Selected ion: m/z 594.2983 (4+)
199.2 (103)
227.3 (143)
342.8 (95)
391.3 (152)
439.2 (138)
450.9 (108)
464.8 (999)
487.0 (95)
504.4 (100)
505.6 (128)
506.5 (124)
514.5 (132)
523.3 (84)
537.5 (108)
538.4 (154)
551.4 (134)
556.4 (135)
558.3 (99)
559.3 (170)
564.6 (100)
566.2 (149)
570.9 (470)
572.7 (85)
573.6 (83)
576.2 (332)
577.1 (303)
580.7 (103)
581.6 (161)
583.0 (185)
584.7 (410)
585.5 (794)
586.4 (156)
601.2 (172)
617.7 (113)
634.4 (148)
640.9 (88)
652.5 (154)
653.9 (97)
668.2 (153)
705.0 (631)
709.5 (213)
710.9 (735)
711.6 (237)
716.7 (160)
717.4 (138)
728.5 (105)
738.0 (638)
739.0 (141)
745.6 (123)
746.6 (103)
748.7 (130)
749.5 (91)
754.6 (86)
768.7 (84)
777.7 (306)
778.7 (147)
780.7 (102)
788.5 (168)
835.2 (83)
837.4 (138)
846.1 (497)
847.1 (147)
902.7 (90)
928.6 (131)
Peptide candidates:
1. LLETVQDTGNYLQNGLHEMAK (0.99)
Formula: C102H164N28O35S | Error: +0.3 ppm | From protein: (S)-3-amino-2-methylpropionate transaminase (CGI_10025808, K1QXS3) | Position in protein: 346-366 | Order not shown by the fragments: E3-V5, Q13-G15, L16-K21
Ions assigned: 738.0 is y13++; 846.1 is y15++; 570.9 is y10++; 709.5 is y12++; 788.5 is y14++; 652.5 is y11++; 538.4 is b5-H2O; 227.3 is b2; 439.2 is b4-H2O; 556.4 is b5; 514.5 is y9++; 617.7 is b11++; 728.5 is y6; 199.2 is a2

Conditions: The analysed material came from Magallana gigas. Experimental condition: material: gill mitochondria; extract: phosphoprotein-enriched mitochondrial proteins. Digestion of the proteins employed trypsin. The technique used to fragment the peptides was CID. Expect fragment mass errors of up to 0.5 m/z.